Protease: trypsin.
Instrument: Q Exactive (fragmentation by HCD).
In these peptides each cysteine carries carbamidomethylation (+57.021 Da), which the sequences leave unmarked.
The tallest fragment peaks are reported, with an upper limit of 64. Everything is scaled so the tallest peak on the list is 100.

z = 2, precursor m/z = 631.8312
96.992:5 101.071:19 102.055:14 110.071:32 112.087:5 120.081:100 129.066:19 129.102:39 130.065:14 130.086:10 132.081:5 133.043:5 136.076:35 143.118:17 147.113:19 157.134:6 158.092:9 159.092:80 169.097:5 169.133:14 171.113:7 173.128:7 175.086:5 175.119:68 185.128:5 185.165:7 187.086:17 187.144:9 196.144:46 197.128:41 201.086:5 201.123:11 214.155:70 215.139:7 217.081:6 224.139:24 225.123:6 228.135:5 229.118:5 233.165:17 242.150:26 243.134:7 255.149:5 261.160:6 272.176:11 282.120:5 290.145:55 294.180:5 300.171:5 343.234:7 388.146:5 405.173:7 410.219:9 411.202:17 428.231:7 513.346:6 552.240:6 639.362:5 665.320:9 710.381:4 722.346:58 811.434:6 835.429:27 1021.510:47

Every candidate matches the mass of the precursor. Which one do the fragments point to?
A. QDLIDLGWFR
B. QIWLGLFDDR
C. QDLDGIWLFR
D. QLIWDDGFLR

B, namely QIWLGLFDDR.

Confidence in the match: 99%
Annotation: {"101.071": "a1", "112.087": "Imm-R-17", "120.081": "Imm-F", "143.118": "int(LG-28)", "158.092": "y1-17", "159.092": "Imm-W", "171.113": "int(LG)", "175.119": "y1", "214.155": "a2", "224.139": "b2-18", "225.123": "b2-17", "233.165": "int(LF-28)", "242.150": "b2", "261.160": "int(LF)", "272.176": "int(IW-28)", "290.145": "y2", "300.171": "int(IW)", "388.146": "y3-17", "405.173": "y3", "410.219": "b3-18", "411.202": "b3-17", "428.231": "b3", "552.240": "y4", "665.320": "y5", "722.346": "y6", "835.429": "y7", "1021.510": "y8"}